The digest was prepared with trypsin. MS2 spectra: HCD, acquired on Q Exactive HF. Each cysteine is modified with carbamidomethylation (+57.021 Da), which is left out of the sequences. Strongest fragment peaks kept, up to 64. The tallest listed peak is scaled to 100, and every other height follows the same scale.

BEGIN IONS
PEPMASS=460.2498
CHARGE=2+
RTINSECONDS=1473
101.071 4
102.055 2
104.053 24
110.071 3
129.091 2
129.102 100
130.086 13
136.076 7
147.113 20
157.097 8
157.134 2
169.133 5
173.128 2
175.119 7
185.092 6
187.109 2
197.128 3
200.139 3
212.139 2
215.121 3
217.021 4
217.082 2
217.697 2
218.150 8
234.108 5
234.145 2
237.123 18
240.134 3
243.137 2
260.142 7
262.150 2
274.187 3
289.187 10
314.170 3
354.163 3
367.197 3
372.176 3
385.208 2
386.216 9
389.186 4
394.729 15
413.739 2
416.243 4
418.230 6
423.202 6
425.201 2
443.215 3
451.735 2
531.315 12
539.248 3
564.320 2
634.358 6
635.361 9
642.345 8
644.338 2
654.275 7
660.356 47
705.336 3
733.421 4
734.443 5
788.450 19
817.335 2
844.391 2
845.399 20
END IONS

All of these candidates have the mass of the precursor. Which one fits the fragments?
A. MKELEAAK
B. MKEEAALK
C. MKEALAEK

The answer is A.

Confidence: 0.99
Peak assignments:
y1-H2O	129.102
y6	660.356
imm(M)	104.053
y1	147.113
y7	788.450
y7 2+	394.729
y1-NH3	130.086
y5	531.315
y3	289.187
y7-NH3 2+	386.216
y6-H2O	642.345
y2	218.150
b2	260.142
y4	418.230
b3	389.186
int ELE	372.176
int LEA	314.170
int ELEA	443.215
y2-H2O	200.139
int ELE-H2O	354.163
int LEAA	385.208
parent-NH3 2+	451.735
imm(E)	102.055